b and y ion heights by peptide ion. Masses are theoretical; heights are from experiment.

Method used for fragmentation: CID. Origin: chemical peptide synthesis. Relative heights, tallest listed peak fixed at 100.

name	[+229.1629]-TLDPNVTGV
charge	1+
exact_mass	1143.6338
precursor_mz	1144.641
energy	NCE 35
m/e, relative abundance, annotation
331.218, 1, b1+
444.302, 5, b2+
559.329, 100, b3+
586.320, 4, y6+
770.425, 10, b5+
869.493, 25, b6+
970.541, 18, b7+
1027.562, 7, b8+
$$$$

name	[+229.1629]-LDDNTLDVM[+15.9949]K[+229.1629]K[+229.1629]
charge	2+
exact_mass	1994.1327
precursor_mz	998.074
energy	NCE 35
m/e, relative abundance, annotation
343.254, 5, b1+
376.276, 7, y1+
458.281, 33, b2+
573.308, 59, b3+
604.378, 1, y6++
687.351, 6, b4+
711.923, 49, y8++
733.534, 9, y2+
769.437, 34, y9++
788.399, 7, b5+
810.439, 9, b10++
826.950, 7, y10++
880.569, 9, y3+
901.483, 9, b6+
979.637, 71, y4+
1016.510, 100, b7+
1094.664, 12, y5+
1115.578, 16, b8+
1207.748, 5, y6+
1262.614, 3, b9+
1308.796, 5, y7+
1422.839, 48, y8+
1537.866, 22, y9+
1619.871, 11, b10+
1652.893, 4, y10+
$$$$

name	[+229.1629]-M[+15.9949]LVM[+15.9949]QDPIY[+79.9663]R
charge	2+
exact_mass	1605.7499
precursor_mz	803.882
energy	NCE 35
m/e, relative abundance, annotation
377.206, 3, b1+
418.149, 1, y2+
490.290, 3, b2+
589.358, 9, b3+
628.285, 100, y4+
736.393, 5, b4+
743.312, 4, y5+
864.452, 3, b5+
979.479, 54, b6+
1018.406, 6, y7+
1117.475, 3, y8+
1189.616, 2, b8+
1230.559, 4, y9+
1432.646, 2, b9+
$$$$

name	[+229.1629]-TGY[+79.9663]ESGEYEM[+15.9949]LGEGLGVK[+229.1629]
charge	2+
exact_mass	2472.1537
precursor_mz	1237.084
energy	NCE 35
m/e, relative abundance, annotation
376.276, 9, y1+
475.344, 3, y2+
532.366, 13, y3+
631.269, 2, b3+
645.450, 3, y4+
702.471, 24, y5+
760.312, 6, b4+
813.916, 2, y13++
831.514, 5, y6+
847.344, 2, b5+
888.535, 20, y7+
904.365, 2, b6+
1001.619, 9, y8+
1033.408, 15, b7+
1043.468, 1, y16++
1071.979, 1, y17++
1148.655, 12, y9+
1196.471, 100, b8+
1277.697, 5, y10+
1325.514, 14, b9+
1440.761, 9, y11+
1472.549, 4, b10+
1569.803, 1, y12+
1585.633, 8, b11+
1626.825, 3, y13+
1642.655, 2, b12+
1713.857, 6, y14+
1771.697, 8, b13+
1828.719, 1, b14+
1842.899, 1, y15+
1941.803, 5, b15+
1998.824, 2, b16+
$$$$

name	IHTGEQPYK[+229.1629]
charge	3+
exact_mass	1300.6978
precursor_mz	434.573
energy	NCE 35
m/e, relative abundance, annotation
251.150, 2, b2+
318.700, 100, y3++
333.664, 30, b6++
352.198, 1, b3+
376.276, 19, y1+
382.729, 10, y4++
409.219, 1, b4+
463.722, 18, b8++
526.285, 2, y7++
538.262, 3, b5+
539.339, 8, y2+
636.392, 21, y3+
666.321, 33, b6+
$$$$

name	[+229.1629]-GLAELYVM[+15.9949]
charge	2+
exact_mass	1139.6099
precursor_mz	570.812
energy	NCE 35
m/e, relative abundance, annotation
166.053, 12, y1+
265.122, 32, y2+
400.276, 2, b2+
428.185, 20, y3+
471.313, 5, b3+
541.269, 7, y4+
600.355, 7, b4+
670.312, 2, y5+
713.440, 34, b5+
876.503, 80, b6+
975.571, 100, b7+
$$$$

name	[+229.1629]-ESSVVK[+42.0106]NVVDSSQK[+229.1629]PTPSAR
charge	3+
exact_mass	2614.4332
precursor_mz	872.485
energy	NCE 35
m/e, relative abundance, annotation
359.213, 7, b1+
430.241, 7, y4+
446.245, 3, b2+
451.263, 3, b6++
493.303, 4, y7++
508.285, 2, b7++
533.277, 10, b3+
557.333, 12, y8++
600.849, 4, y9++
628.341, 32, y6+
632.345, 21, b4+
644.365, 100, y10++
701.878, 12, y11++
708.383, 1, b11++
731.414, 25, b5+
751.412, 6, y12++
800.946, 8, y13++
815.928, 3, b13++
857.968, 24, y14++
901.519, 14, b6+
943.021, 13, y15++
985.599, 12, y7+
992.555, 13, y16++
994.557, 40, b14++
1015.562, 13, b7+
1042.089, 6, y17++
1043.083, 4, b15++
1085.605, 10, y18++
1093.607, 12, b16++
1113.658, 6, y8+
1114.631, 11, b8+
1129.121, 21, y19++
1142.133, 2, b17++
1185.650, 5, b18++
1200.690, 7, y9+
1213.699, 7, b9+
1221.168, 14, b19++
1287.722, 11, y10+
1328.726, 38, b10+
1402.749, 9, y11+
1415.758, 1, b11+
1501.817, 6, y12+
1502.790, 4, b12+
1630.849, 1, b13+
1714.929, 2, y14+
$$$$

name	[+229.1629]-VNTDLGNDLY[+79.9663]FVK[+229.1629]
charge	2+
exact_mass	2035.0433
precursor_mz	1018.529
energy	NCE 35
m/e, relative abundance, annotation
329.239, 3, b1+
376.276, 31, y1+
443.282, 5, b2+
475.344, 5, y2+
544.329, 3, b3+
547.280, 2, y6++
604.302, 1, y7++
622.413, 9, y3+
632.812, 1, y8++
659.356, 43, b4+
689.354, 2, y9++
746.868, 4, y10++
772.440, 11, b5+
797.392, 3, y11++
829.462, 12, b6+
854.413, 4, y12++
865.442, 7, y4+
943.505, 23, b7+
978.526, 100, y5+
1058.532, 27, b8+
1093.553, 9, y6+
1171.616, 9, b9+
1207.596, 7, y7+
1264.618, 9, y8+
1377.702, 28, y9+
1414.645, 6, b10+
1492.729, 3, y10+
1561.714, 3, b11+
1593.776, 2, y11+
1660.782, 15, b12+
1707.819, 4, y12+
$$$$